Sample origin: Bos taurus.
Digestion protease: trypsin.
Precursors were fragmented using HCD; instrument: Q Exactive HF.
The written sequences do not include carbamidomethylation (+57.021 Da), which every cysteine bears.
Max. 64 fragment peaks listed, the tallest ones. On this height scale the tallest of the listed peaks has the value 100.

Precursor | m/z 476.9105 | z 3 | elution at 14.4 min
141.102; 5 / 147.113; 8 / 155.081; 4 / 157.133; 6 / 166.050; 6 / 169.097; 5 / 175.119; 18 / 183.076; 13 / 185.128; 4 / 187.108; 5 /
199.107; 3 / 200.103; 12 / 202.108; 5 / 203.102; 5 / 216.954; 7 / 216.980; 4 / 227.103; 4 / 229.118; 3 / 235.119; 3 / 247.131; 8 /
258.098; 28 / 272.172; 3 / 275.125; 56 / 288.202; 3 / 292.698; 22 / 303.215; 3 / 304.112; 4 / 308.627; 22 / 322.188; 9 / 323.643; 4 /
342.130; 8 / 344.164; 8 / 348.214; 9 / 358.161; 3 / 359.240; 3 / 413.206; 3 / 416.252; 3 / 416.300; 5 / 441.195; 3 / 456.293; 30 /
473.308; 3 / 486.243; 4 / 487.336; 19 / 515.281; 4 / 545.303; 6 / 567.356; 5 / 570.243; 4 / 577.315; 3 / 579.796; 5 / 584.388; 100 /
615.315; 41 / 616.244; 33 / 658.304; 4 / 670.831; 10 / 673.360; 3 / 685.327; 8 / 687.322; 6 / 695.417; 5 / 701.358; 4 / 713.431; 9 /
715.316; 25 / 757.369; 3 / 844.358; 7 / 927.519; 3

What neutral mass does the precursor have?
Mass (neutral) 1427.710 Da, computed as (m/z − 1.00728) × 3.

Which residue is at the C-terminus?
Arginine (R)

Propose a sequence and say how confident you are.
AQAEREAQELQR
How sure: firm, 99%

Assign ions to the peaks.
{"y1 +R": 175.12, "y4 +ELQ": 545.30, "y5 +Q": 673.36, "y9++": 579.80, "y10++ +A": 615.32, "b2 +AQ": 200.10, "b6": 685.33, "y11-NH3++": 670.83, "b2-NH3": 183.08}